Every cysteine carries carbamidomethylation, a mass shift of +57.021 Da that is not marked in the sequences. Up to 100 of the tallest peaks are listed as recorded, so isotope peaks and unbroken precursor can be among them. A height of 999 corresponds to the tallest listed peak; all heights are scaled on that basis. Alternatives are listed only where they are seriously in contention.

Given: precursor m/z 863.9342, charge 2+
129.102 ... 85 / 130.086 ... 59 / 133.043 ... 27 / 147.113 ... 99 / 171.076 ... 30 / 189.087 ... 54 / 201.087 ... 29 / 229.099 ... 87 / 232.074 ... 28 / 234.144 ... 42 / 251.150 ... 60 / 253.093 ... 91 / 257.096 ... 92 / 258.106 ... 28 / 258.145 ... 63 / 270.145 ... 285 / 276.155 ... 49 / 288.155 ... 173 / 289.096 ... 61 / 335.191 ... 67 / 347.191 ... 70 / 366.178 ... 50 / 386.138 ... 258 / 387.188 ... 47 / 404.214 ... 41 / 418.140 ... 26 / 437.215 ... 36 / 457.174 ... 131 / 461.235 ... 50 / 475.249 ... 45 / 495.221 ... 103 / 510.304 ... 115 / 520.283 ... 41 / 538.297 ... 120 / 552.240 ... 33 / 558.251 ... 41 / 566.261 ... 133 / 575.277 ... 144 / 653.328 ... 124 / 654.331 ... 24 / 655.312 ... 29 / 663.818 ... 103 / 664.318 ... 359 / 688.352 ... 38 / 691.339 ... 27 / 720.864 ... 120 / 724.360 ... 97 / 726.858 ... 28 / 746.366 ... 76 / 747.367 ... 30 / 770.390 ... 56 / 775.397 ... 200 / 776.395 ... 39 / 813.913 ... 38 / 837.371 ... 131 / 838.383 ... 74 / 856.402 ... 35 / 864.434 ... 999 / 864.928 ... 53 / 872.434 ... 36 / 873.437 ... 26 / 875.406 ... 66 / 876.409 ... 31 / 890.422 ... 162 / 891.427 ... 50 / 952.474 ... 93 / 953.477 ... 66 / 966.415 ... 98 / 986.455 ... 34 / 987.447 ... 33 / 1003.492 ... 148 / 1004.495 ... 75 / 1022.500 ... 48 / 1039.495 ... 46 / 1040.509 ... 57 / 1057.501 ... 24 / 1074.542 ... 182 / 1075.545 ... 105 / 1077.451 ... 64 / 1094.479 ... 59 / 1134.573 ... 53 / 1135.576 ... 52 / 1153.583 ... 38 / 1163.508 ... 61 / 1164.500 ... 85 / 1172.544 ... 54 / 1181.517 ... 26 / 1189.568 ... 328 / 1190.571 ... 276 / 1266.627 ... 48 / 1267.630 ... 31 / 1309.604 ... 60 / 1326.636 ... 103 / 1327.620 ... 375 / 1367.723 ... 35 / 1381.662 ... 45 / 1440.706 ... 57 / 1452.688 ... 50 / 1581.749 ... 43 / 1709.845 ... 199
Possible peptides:
1) TSVLHDALN[Deamidated]SINNAEK (very high, 99%)
Mods: deamidation on N9 | Theoretical neutral mass: 1725.8533 Da | Mass error: +0.3 ppm | Bonds covered: 14 of 15 | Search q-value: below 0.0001 | Protein: 40S ribosomal protein S22 (SMACR_02193, A0A8S8ZTY7) | Position in protein: 4-19 | Organism: Sordaria macrospora
Assigned peaks: 129.102 is y1-H2O, 130.086 is y1-NH3, 147.113 is y1, 171.076 is b2-H2O, 189.087 is b2, 201.087 is AE internal, 251.150 is LH internal, 253.093 is HD internal, 258.145 is y2-H2O, 270.145 is b3-H2O, 276.155 is y2, 288.155 is b3, 347.191 is y3, 366.178 is LHD internal, 387.188 is ALN[Deamidated]S internal, 437.215 is LHDA internal, 461.235 is y4, 510.304 is a5, 520.283 is b5-H2O, 538.297 is b5, 558.251 is y5-NH3, 575.277 is y5, 653.328 is b6, 654.331 is b6 isotope, 663.818 is y12^2+, 724.360 is b7, 775.397 is y7, 776.395 is y7 isotope, 890.422 is y8, 891.427 is y8 isotope, 952.474 is b9, 953.477 is b9 isotope, 1039.495 is b10, 1074.542 is y10, 1075.545 is y10 isotope, 1134.573 is b11-H2O, 1135.576 is b11-H2O isotope, 1172.544 is y11-NH3, 1189.568 is y11, 1190.571 is y11 isotope, 1266.627 is b12, 1267.630 is b12 isotope, 1309.604 is y12-NH3, 1326.636 is y12

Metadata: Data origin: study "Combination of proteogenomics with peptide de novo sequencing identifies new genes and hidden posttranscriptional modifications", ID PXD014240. The sample under study is from Sordaria macrospora. The sample: strain: R19027 (wild type); genotype: wild type; genome: PRJNA391581; material: mycelium; time: 7 days; medium: BMM liquid medium; method: trypsin digestion, pH 8. The enzyme used for digestion was trypsin.